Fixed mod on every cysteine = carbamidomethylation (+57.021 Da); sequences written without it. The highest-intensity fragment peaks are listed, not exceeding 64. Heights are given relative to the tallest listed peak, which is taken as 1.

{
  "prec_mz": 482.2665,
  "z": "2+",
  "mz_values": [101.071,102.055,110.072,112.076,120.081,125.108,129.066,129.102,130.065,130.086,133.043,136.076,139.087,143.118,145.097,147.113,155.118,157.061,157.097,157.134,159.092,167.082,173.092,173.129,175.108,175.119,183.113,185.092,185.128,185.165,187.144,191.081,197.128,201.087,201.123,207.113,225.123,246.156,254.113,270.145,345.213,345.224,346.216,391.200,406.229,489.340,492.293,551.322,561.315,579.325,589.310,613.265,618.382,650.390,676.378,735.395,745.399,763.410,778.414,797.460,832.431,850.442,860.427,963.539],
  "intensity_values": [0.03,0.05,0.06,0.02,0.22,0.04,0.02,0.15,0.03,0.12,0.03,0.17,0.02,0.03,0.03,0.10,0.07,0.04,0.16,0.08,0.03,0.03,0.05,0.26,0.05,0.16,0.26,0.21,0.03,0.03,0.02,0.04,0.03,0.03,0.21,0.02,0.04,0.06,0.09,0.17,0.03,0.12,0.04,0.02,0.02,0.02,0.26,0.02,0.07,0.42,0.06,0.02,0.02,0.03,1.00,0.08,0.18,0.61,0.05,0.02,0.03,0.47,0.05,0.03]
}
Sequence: LSSPSFVAR (0.55) / ISSPSFIGR (0.40)
More than one sequence is compatible with the scan.
Explained peaks for the leading candidate: 120.081 immonium F; 157.097 SP-CO internal; 167.082 SP-H2O internal; 173.129 a2; 175.119 y1; 183.113 b2-H2O; 185.092 SP internal; 201.123 b2; 246.156 y2; 270.145 b3-H2O; 345.224 y3; 492.293 y4; 561.315 y5-H2O; 579.325 y5; 676.378 y6; 745.399 y7-H2O; 763.410 y7; 832.431 y8-H2O; 850.442 y8

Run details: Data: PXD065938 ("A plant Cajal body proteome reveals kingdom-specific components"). The sample was sourced from Nicotiana benthamiana. Experimental condition: material: leaf; extract: streptavidin-enriched biotinylated proteins; treatment: biotin labelling; method: Q Exactive HF, top7; pooled peak list. The digest was prepared with trypsin. The software merged each recognised isotope cluster into one peak at charge 1.